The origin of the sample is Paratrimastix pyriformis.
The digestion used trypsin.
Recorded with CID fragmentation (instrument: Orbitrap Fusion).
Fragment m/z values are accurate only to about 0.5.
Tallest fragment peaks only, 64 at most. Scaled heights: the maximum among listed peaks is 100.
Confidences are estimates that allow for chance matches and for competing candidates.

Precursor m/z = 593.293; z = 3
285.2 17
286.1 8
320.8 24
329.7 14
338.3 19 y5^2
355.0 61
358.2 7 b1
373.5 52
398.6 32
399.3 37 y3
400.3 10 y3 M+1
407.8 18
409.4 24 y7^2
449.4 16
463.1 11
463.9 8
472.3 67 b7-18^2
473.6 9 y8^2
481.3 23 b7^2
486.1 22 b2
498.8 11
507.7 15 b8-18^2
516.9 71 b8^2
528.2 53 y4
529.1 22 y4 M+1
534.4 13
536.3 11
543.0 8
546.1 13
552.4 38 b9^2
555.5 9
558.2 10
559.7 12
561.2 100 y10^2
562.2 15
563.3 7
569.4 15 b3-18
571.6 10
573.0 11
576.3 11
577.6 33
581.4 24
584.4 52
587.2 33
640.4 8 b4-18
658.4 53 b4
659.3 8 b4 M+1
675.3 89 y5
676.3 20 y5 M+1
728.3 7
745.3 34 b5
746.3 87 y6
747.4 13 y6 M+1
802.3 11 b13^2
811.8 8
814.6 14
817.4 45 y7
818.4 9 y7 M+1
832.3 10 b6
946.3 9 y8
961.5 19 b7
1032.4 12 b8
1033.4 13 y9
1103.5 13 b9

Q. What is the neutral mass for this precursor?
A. The calculation (m/z − 1.00728) × 3 returns 1776.857 Da.

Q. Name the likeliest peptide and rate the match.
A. (tmt)-QQTASSEAAFESHR (very strong)

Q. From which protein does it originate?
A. Lupus brain antigen (PAPYR_366, A0ABQ8UXD1), residues 1129 to 1142.

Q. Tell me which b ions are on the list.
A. b1, b2, b4, b5, b6, b7, b8, b9 and b13.

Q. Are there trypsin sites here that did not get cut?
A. The peptide contains none.